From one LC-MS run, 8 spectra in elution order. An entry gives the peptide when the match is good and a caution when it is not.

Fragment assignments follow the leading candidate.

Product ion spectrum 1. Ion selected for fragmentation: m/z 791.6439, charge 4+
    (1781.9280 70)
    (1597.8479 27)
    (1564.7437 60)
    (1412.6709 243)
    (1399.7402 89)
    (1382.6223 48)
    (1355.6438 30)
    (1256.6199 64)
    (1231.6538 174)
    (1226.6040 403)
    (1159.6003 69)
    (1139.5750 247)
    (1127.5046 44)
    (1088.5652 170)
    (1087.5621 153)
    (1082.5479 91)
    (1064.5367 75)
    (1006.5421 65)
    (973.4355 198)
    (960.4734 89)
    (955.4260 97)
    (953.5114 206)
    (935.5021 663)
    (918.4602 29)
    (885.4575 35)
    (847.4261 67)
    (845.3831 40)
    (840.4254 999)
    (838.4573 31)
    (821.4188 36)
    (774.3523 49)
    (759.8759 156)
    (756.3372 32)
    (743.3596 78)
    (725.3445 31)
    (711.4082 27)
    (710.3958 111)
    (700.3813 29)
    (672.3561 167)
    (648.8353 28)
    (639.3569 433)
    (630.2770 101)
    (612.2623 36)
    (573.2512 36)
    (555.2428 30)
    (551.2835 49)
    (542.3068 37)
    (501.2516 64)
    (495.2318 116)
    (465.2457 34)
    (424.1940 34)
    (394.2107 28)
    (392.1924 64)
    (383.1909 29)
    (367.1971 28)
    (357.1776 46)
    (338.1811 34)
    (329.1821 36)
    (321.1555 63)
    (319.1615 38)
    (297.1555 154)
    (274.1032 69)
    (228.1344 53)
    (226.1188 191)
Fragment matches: y9 = 935.5021, y6 = 639.3569, b10 = 973.4355, internal-AGP = 226.1188, y12 = 1231.6538, internal-AQP = 297.1555, y23-NH3(2+) = 1087.5621, y7 = 710.3958, b10-H2O = 955.4260, y14 = 1399.7402, y18 = 1781.9280, y10 = 1006.5421, b8 = 774.3523, internal-PSPTPA = 551.2835, b15 = 1382.6223, b12 = 1127.5046, b9 = 845.3831, y5 = 542.3068, y8-NH3 = 821.4188, internal-PAPQA = 465.2457, b8-H2O = 756.3372, y8 = 838.4573, internal-PSPT = 383.1909, y14(2+) = 700.3813, y19-NH3(2+) = 918.4602, internal-PAPQ = 394.2107, internal-PTPA = 367.1971, y16 = 1597.8479
Interpretation: QGEAGPSFAQPGPSAPSPTPAPQAPQAPPAQAR (very likely)
PTMs: none | Cleavages seen: 14 of 32 | Species: Sordaria macrospora | Order taken from the database: Q1-F8, P11-G12, P13-A15, P16-S17, P18-T19, P20-A21, P22-Q23, P29-R33

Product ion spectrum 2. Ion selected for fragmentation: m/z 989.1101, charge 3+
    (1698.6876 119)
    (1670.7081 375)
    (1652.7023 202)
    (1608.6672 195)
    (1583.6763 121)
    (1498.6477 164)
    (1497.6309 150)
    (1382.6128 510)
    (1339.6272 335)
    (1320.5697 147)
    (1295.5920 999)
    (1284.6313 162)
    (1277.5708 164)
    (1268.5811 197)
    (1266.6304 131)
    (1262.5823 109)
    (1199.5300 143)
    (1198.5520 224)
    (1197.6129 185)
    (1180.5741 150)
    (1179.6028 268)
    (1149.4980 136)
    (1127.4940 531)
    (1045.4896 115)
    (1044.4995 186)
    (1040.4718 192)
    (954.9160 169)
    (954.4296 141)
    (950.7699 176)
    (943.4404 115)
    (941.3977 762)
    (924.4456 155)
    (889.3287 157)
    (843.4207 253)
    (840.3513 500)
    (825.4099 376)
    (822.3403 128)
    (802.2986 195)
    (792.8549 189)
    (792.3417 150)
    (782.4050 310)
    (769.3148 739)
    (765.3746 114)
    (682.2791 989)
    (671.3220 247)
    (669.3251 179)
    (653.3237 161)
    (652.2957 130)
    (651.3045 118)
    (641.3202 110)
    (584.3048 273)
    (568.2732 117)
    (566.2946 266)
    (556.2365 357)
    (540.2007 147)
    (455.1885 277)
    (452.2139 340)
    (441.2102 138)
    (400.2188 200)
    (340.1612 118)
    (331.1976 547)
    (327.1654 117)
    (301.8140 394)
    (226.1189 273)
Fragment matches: y13 = 1295.5920, y6 = 682.2791, y9 = 941.3977, y7 = 769.3148, y3 = 331.1976, y11 = 1127.4940, y14 = 1382.6128, y8 = 840.3513, b15 = 1670.7081, b5 = 556.2365, b12 = 1339.6272, b7 = 782.4050, internal-PQND = 455.1885, internal-PQ = 226.1189, y6-H3PO4 = 584.3048, y9-H3PO4 = 843.4207, y12 = 1198.5520, b15-H2O = 1652.7023, y4-H3PO4 = 400.2188, b11 = 1268.5811, y16-H2O = 1608.6672, y10 = 1040.4718, b9 = 1044.4995, y13-H3PO4 = 1197.6129, b6 = 669.3251, b18-NH3(2+) = 954.9160, y13-H2O = 1277.5708, y14-H3PO4 = 1284.6313, b14(2+) = 792.3417, y15 = 1497.6309, b18-H2O(2+) = 954.4296, b4 = 441.2102, b6-NH3 = 652.2957, y8-H2O = 822.3403, b14 = 1583.6763, b6-H2O = 651.3045, internal-PQN = 340.1612, internal-PQNDL = 568.2732, b3 = 327.1654, b7-NH3 = 765.3746
Interpretation: TPQNDLIFDSHAEDSPASVTASPSS[+79.9663]PSK (very likely)
PTMs: phosphorylation on S25 | Cleavages seen: 19 of 27 | Species: Sordaria macrospora | Order taken from the database: T1-Q3, F8-D9, S10-H11, P23-S25, P26-K28

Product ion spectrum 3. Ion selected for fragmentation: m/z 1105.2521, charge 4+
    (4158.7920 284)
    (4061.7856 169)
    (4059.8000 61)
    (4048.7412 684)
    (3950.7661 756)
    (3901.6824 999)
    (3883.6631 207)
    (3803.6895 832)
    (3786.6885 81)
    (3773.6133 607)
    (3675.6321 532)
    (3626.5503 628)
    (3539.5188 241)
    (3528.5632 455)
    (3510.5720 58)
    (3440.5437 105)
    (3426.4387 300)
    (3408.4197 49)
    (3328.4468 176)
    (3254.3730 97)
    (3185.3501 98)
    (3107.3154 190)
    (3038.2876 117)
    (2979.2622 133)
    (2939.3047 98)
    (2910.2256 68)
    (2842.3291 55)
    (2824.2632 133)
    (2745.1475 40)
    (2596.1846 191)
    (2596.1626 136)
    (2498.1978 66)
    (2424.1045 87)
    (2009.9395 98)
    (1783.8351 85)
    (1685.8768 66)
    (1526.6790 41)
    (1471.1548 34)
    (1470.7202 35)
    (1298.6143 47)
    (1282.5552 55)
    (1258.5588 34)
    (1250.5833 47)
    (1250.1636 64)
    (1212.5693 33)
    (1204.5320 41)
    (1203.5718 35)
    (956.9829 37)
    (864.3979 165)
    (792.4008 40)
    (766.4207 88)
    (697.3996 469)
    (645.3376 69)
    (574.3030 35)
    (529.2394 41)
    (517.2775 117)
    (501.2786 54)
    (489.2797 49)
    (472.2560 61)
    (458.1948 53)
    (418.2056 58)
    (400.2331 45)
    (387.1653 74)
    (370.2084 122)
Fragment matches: y34 = 3901.6824, y34-H3PO4 = 3803.6895, y35-H3PO4 = 3950.7661, y35 = 4048.7412, y31 = 3626.5503, y32 = 3773.6133, y32-H3PO4 = 3675.6321, y6 = 697.3996, y31-H3PO4 = 3528.5632, y29 = 3426.4387, y36-H2O = 4158.7920, y30 = 3539.5188, y34-H2O = 3883.6631, y22 = 2596.1846, y29-H3PO4 = 3328.4468, y7 = 864.3979, y24 = 2824.2632, b4 = 370.2084, b5 = 517.2775, y25 = 2939.3047, y17 = 2009.9395, y7-H3PO4 = 766.4207, y20 = 2424.1045, y15 = 1783.8351, b7 = 645.3376, y22-H3PO4 = 2498.1978, y15-H3PO4 = 1685.8768, y4 = 501.2786, internal-GDRE = 458.1948, y29-H2O = 3408.4197, a5 = 489.2797, y22(2+) = 1298.6143, y3 = 400.2331, y10 = 1204.5320, y13 = 1526.6790, b8 = 792.4008, b6 = 574.3030, y20-H2O(2+) = 1203.5718, y32(3+) = 1258.5588, y20(2+) = 1212.5693
Interpretation: AAVQFGAFSLNEEDDIDGDREEPETRPQPPQDS[+79.9663]PVTQPR (near certain)
PTMs: phosphorylation on S33 | Cleavages seen: 19 of 38 | Species: Sordaria macrospora | Order taken from the database: A1-Q4, N11-D14, I16-D17, G18-D19, R20-E22, P23-E24, T25-R26, P27-P29, P30-D32, P34-V35, Q37-R39

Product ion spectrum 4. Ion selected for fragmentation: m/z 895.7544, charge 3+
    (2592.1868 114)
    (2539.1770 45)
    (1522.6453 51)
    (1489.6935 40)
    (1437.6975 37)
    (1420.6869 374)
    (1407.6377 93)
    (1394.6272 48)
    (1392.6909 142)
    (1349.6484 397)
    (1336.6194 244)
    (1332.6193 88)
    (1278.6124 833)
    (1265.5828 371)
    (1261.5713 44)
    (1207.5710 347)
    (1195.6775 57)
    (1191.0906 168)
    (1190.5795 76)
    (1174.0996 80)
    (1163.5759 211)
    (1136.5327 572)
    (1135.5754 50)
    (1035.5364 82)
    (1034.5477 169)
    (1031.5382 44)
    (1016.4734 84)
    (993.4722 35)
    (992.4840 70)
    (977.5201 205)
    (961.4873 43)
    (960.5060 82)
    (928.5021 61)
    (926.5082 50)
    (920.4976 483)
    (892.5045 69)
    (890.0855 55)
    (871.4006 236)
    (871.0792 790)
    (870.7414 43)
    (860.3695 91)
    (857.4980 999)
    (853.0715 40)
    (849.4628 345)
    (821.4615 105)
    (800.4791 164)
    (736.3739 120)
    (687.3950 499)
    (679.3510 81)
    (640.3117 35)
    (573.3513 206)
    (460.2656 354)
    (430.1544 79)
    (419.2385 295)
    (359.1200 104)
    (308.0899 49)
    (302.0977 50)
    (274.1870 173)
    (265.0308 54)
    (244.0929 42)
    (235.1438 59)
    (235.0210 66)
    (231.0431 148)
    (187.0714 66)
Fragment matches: y7 = 857.4980, b12 = 1278.6124, y5 = 687.3950, b8 = 920.4976, b13 = 1349.6484, b14 = 1420.6869, y8 = 1265.5828, y3 = 460.2656, b7 = 849.4628, b3 = 419.2385, y9 = 1336.6194, b11 = 1163.5759, y4 = 573.3513, b9 = 977.5201, y2 = 274.1870, b10 = 1034.5477, y6 = 800.4791, a14 = 1392.6909, b6 = 736.3739, a7 = 821.4615, internal-GGED = 359.1200, y10 = 1407.6377, b13-NH3 = 1332.6193, b9-NH3 = 960.5060, b5 = 679.3510, a8 = 892.5045, internal-GE = 187.0714, a2 = 235.1438, p-NH3(3+) = 890.0855, internal-GED = 302.0977, b12-NH3 = 1261.5713, internal-GGE = 244.0929
Interpretation: VYRPYGLAGGEDAAC[+305.0682]GLNLWVR (very likely)
PTMs: glutathionylation on C15 | Cleavages seen: 17 of 21 | Species: Sordaria macrospora | Order taken from the database: V1-R3, P4-Y5, V21-R22

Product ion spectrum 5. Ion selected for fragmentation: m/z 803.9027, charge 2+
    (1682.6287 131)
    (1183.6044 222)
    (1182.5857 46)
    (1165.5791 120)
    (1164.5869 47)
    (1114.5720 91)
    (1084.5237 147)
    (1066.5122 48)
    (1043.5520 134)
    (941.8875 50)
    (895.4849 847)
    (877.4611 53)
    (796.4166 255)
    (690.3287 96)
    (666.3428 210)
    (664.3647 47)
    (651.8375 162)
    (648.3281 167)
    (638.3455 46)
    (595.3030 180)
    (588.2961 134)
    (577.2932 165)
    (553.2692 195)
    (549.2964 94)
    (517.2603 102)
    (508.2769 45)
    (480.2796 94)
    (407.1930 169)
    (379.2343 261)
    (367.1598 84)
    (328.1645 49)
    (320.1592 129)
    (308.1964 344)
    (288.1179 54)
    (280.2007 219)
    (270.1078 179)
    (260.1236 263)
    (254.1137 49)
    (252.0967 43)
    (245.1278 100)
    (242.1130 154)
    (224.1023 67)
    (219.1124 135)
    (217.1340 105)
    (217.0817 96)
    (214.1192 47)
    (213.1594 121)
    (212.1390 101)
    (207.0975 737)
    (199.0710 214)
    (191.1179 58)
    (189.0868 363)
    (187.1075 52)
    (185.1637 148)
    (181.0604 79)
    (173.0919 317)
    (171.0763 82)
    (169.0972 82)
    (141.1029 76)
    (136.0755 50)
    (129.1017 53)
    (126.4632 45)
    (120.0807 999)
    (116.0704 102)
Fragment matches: imm(F) = 120.0807, y2 = 207.0975, a2 = 189.0868, internal-PPI = 308.1964, internal-AT = 173.0919, a3 = 260.1236, internal-APPI = 379.2343, b2-H2O = 199.0710, b7 = 666.3428, b6 = 595.3030, b3-H2O = 270.1078, y4-H2O = 407.1930, b7-H2O = 648.3281, b6-H2O = 577.2932, internal-FA = 219.1124, internal-FAT = 320.1592, b12-NH3 = 1165.5791, b2 = 217.0817, internal-PPIAT = 480.2796, b4-H2O = 367.1598, internal-AP = 169.0972, internal-AP-CO = 141.1029, internal-FA-CO = 191.1179, b3 = 288.1179, b11-NH3 = 1066.5122, internal-NV = 214.1192, b12-H2O = 1164.5869, b12 = 1182.5857, a7 = 638.3455
Interpretation: ESAPPIATTTNVFATS (very likely)
PTMs: none | Cleavages seen: 6 of 15 | Species: Sordaria macrospora | Specificity: one end was not made by the enzyme | Order taken from the database: E1-S2, P4-I6, T8-V12, F13-A14, T15-S16

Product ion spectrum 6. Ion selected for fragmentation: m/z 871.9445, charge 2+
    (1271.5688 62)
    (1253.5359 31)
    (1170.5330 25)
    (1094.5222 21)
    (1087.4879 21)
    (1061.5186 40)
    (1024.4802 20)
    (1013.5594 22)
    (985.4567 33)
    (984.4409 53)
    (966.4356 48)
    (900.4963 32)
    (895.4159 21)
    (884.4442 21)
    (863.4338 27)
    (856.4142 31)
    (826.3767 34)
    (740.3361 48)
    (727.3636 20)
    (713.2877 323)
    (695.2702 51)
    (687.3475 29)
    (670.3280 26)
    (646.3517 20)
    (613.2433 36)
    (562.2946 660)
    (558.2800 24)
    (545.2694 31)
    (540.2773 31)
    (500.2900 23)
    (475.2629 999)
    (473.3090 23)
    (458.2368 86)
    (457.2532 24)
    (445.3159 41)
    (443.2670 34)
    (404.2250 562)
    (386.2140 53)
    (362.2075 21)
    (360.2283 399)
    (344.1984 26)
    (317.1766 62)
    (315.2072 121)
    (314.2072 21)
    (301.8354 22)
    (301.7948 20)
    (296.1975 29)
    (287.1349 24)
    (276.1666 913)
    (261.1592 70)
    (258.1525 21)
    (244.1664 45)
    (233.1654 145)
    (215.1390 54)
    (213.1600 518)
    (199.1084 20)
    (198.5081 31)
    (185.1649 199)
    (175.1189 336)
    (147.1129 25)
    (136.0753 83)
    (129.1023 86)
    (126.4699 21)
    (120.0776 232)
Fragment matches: y4 = 475.2629, y2 = 276.1666, y5 = 562.2946, y3 = 404.2250, b2 = 213.1600, b3 = 360.2283, y1 = 175.1189, y6 = 713.2877, a2 = 185.1649, internal-LF-CO = 233.1654, y4-NH3 = 458.2368, internal-LF = 261.1592, internal-IT = 215.1390, y3-H2O = 386.2140, y9 = 984.4409, y9-H2O = 966.4356, a4 = 445.3159, y7 = 826.3767, y13-NH3 = 1253.5359, y5-NH3 = 545.2694, p-NH3(2+) = 863.4338, internal-FIT-H2O = 344.1984, y4-H2O = 457.2532, internal-SAQ = 287.1349, b4 = 473.3090, internal-FIT = 362.2075
Interpretation: VLFITGGAGTIC[+47.9847]SAQTR (very likely)
PTMs: trioxidation on C12 | Cleavages seen: 11 of 16 | Species: Sordaria macrospora | Order taken from the database: V1-L2, T5-A8, G9-T10

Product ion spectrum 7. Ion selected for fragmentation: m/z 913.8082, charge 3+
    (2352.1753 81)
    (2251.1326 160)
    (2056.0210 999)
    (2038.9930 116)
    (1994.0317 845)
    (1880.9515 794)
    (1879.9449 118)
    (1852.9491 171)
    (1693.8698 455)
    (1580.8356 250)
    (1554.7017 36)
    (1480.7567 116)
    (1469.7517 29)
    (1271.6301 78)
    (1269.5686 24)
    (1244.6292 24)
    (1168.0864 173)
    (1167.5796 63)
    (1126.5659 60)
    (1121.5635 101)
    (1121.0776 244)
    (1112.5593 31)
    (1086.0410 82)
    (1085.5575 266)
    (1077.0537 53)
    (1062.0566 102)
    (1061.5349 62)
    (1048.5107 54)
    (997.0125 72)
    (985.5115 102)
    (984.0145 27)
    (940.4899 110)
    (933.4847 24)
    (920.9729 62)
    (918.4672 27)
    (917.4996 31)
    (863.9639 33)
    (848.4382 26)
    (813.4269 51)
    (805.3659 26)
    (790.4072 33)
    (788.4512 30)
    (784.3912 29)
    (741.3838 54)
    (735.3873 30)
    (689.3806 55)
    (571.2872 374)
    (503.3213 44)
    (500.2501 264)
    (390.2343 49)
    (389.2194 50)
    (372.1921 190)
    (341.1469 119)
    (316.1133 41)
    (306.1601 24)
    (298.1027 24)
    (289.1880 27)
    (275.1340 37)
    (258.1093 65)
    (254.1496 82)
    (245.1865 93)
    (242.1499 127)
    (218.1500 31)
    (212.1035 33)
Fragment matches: no ion series assigned
Interpretation: none found

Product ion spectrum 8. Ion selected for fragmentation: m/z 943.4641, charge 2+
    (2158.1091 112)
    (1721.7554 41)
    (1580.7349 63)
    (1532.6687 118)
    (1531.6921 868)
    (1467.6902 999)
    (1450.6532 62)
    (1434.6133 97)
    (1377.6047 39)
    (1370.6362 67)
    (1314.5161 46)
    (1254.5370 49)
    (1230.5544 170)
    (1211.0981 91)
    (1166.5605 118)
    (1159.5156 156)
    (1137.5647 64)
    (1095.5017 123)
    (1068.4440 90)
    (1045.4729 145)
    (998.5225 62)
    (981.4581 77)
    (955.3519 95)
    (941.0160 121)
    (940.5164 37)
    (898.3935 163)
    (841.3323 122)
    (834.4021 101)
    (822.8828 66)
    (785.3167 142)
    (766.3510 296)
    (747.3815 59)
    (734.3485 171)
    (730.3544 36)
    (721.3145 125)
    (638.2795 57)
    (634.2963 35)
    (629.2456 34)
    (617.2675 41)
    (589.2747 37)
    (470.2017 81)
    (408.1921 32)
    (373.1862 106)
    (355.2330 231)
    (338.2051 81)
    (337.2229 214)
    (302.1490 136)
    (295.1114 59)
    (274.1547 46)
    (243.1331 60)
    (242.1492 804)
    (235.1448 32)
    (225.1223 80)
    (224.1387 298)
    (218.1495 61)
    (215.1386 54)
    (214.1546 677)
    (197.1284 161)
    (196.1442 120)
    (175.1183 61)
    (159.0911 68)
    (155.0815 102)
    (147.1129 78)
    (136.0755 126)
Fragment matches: y13-CH4SO = 1467.6902, y13 = 1531.6921, b2 = 242.1492, a2 = 214.1546, b2-H2O = 224.1387, y13(2+) = 766.3510, b3 = 355.2330, b3-H2O = 337.2229, y13-CH4SO(2+) = 734.3485, y10 = 1230.5544, y7 = 898.3935, y9 = 1159.5156, y8 = 1045.4729, y6 = 785.3167, internal-PGF = 302.1490, y6-CH4SO = 721.3145, internal-PGFA = 373.1862, internal-PG = 155.0815, y7-CH4SO = 834.4021, y12 = 1434.6133, b3-NH3 = 338.2051, b2-NH3 = 225.1223, y1 = 147.1129, y12-CH4SO = 1370.6362, y14(2+) = 822.8828, y2 = 218.1495, y5 = 638.2795, y11 = 1377.6047, internal-PGFANF = 634.2963, internal-FLM[+15.9949] = 408.1921
Interpretation: QIIPGFANFLM[+15.9949]QM[+31.9898]EAK (very likely)
PTMs: oxidation on M11 and dioxidation on M13 | Cleavages seen: 12 of 15 | Species: Sordaria macrospora | Order taken from the database: Q1-I2, Q12-E14

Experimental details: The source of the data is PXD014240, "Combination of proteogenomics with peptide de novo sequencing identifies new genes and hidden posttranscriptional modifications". Taxon: Sordaria macrospora. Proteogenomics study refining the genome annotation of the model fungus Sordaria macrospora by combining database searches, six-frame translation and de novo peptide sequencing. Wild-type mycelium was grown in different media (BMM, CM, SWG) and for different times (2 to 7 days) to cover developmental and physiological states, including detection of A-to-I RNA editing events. Experimental condition: strain: R19027 (wild type); genotype: wild type; genome: PRJNA391581; material: mycelium; time: 7 days; medium: BMM liquid medium; method: trypsin digestion, pH 8. Proteins were cut into peptides with trypsin.